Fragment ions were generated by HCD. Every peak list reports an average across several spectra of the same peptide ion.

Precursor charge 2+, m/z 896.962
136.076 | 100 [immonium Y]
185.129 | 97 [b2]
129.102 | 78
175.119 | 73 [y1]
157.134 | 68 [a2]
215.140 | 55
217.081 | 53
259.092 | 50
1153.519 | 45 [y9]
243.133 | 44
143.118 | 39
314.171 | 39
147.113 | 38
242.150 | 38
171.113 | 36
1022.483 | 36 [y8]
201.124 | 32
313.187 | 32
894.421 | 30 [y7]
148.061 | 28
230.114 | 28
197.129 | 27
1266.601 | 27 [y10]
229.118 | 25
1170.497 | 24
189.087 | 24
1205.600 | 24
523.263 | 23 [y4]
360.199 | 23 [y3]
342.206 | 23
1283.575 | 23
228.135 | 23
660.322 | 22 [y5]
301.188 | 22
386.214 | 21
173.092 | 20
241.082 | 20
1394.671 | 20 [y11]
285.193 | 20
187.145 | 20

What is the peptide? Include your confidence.
LALTQLMQSFHYGQR (confidence 99%)

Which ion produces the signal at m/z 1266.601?
It is y10 at m/z 1266.601: the last 10 residues (LMQSFHYGQR), charge 1+.

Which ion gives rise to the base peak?
m/z 136.076 = immonium Y; the immonium ion of tyrosine.

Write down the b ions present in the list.
b2.

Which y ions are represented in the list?
y1, y3, y4, y5, y7, y8, y9, y10 and y11.